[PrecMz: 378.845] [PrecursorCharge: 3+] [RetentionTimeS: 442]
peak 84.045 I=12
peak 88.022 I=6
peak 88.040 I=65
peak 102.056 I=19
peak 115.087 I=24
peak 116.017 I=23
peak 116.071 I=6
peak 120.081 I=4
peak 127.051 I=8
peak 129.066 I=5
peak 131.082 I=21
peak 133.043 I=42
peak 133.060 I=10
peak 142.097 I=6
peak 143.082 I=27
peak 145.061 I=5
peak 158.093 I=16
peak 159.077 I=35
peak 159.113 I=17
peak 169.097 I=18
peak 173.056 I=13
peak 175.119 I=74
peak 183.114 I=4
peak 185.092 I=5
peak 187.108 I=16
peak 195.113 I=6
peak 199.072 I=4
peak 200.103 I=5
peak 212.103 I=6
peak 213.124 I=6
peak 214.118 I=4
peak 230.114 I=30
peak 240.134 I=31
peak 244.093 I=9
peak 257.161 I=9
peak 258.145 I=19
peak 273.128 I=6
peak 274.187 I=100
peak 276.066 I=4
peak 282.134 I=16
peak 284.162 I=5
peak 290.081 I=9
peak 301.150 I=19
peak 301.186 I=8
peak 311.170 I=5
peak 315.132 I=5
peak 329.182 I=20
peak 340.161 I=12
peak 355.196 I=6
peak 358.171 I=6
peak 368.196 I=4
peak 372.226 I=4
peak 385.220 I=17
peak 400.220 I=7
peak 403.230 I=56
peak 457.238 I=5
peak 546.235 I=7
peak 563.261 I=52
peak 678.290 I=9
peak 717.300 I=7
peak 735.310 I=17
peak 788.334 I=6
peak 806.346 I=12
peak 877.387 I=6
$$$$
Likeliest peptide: VSAAAGDC(cam)EVR
Probability: 0.99
PTMs: carbamidomethylation on C8
Observed mass: 1133.513 Da
Stretches of unproven order: V1-S2
Labelled peaks: {"84.045": "Imm-E-H2O", "88.040": "Imm-D", "102.056": "Imm-E", "115.087": "internal AA-CO", "129.066": "internal AG", "131.082": "internal SA-CO", "133.043": "Imm-C(cam)", "143.082": "internal AA", "145.061": "internal GD-CO", "158.093": "y1-NH3", "159.077": "internal SA", "159.113": "a2", "169.097": "b2-H2O", "173.056": "internal GD", "175.119": "y1", "187.108": "b2", "200.103": "internal AAG", "212.103": "internal SAA-H2O", "214.118": "internal AAA", "230.114": "internal SAA", "240.134": "b3-H2O", "244.093": "internal AGD", "257.161": "y2-NH3", "258.145": "b3", "273.128": "y4-H2O^2+", "274.187": "y2", "276.066": "internal DC(cam)", "282.134": "y4^2+", "290.081": "internal C(cam)E", "301.150": "internal SAAA", "301.186": "a4", "311.170": "b4-H2O", "315.132": "internal AAGD", "329.182": "b4", "372.226": "a5", "385.220": "y3-H2O", "400.220": "b5", "403.230": "y3", "457.238": "b6", "546.235": "y4-NH3", "563.261": "y4", "678.290": "y5", "717.300": "y6-H2O", "735.310": "y6", "788.334": "y7-H2O", "806.346": "y7", "877.387": "y8"}

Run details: Sample species: Myxococcus xanthus DK 1622. Conditions of this sample: strain: DK1622 derivative. Proteolysis was carried out with trypsin. Instrument of acquisition: Q Exactive.